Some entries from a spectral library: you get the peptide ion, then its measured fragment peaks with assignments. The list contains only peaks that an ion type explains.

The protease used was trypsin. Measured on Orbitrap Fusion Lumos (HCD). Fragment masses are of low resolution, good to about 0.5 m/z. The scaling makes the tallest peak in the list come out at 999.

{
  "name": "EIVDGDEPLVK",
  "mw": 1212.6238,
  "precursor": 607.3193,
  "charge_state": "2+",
  "peaks": [[215.14, 999, "a2"], [225.13, 90, "b2-18"], [229.18, 74, "y2-17"], [243.12, 351, "b2"], [246.20, 91, "y2"], [324.24, 73, "b3-18"], [456.41, 376, "y4"], [567.43, 104, "y5-18"], [585.30, 154, "y5"], [586.28, 74, "y5 M+1"], [700.41, 80, "y6"], [757.44, 530, "y7"], [854.54, 79, "y8-18"], [872.51, 957, "y8"], [873.49, 371, "y8 M+1"], [971.56, 727, "y9"], [972.54, 373, "y9 M+1"]]
}
ID confidence: firm, 99%

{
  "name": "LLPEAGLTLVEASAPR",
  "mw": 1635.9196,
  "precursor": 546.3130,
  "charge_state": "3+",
  "peaks": [[199.14, 353, "a2"], [272.20, 156, "y2"], [326.25, 154, "y3-17"], [343.16, 177, "y3"], [430.31, 655, "y4"], [431.35, 135, "y4 M+1"], [472.48, 147, "y9^2+"], [501.31, 632, "y5"], [630.37, 999, "y6"], [631.42, 225, "y6 M+1"], [729.53, 253, "y7"], [730.36, 130, "y7 M+1"], [842.51, 198, "y8"], [890.59, 133, "b9-18"]]
}
ID confidence: firm, 99%

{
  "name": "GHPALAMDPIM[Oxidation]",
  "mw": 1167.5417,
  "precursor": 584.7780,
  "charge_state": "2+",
  "peaks": [[166.02, 933, "y1"], [195.09, 205, "b2"], [279.10, 134, "y2"], [363.22, 153, "b4"], [376.22, 514, "y3"], [377.19, 69, "y3 M+1"], [397.23, 132, "b8^2+"], [445.83, 178, "b9^2+"], [448.31, 62, "a5"], [476.29, 180, "b5"], [477.28, 60, "b5 M+1"], [491.28, 103, "y4"], [547.36, 325, "b6"], [548.35, 73, "b6 M+1"], [678.37, 231, "b7"], [679.39, 87, "b7 M+1"], [775.36, 147, "b8-18"], [793.43, 999, "b8"], [794.42, 300, "b8 M+1"], [890.46, 193, "b9"], [891.40, 112, "b9 M+1"], [975.51, 108, "a10"], [1003.59, 383, "b10"], [1004.53, 222, "b10 M+1"]]
}
ID confidence: firm, 99%